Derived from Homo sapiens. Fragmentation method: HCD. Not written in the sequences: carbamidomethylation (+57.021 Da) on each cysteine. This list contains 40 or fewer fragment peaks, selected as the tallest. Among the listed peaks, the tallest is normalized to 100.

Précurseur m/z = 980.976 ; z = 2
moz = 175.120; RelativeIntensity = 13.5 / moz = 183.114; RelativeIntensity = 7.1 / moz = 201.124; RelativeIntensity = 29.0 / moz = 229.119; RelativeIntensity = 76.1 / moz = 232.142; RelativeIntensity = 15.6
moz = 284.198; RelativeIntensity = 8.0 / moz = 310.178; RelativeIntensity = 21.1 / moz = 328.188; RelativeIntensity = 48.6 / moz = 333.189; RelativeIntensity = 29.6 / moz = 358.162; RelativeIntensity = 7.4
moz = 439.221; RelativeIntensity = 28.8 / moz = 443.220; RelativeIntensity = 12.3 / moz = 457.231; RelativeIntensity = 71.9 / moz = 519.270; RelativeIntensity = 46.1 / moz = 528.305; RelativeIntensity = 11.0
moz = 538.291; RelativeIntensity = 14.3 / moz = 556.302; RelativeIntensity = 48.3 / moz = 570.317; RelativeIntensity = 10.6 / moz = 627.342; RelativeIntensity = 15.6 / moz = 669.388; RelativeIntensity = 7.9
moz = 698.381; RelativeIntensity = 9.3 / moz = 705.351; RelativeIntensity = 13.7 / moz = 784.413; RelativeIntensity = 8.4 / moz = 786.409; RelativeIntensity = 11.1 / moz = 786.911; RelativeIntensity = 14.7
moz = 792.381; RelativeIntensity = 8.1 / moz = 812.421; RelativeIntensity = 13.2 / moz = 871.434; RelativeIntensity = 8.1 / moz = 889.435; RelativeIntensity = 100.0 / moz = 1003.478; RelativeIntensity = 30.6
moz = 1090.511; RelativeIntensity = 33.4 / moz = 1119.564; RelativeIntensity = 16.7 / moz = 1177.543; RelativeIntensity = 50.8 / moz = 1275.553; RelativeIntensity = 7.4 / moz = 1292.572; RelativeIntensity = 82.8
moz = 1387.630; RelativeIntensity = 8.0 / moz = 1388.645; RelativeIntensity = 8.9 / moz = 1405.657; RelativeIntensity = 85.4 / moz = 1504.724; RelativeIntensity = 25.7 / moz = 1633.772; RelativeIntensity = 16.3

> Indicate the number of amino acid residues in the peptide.
The peptide is 17 residues long.

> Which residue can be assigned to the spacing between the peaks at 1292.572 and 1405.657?
Difference 113.085, in line with leucine or isoleucine (L/I) (residue mass 113.084).

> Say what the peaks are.
175.120 = y1; 201.124 = a2; 229.119 = b2; 232.142 = y2; 310.178 = b3-H2O; 328.188 = b3; 333.189 = y3; 439.221 = b4-H2O; 457.231 = b4; 519.270 = y4; 528.305 = a5; 538.291 = b5-H2O; 556.302 = b5; 669.388 = b6; 705.351 = y5; 784.413 = b7; 792.381 = y6; 889.435 = y7; 1003.478 = y8; 1090.511 = y9; 1177.543 = y10; 1275.553 = y11-NH3; 1292.572 = y11; 1405.657 = y12; 1504.724 = y13; 1633.772 = y14

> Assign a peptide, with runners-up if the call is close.
1) EVVEVLDSSNPSWWTGR 0.99

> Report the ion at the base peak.
That's y7 at m/z 889.435, in other words the last 7 residues (PSWWTGR), charge 1+.

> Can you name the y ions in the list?
y1, y2, y3, y4, y5, y6, y7, y8, y9, y10, y11, y12, y13 and y14.

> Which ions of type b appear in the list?
b2, b3, b4, b5, b6 and b7.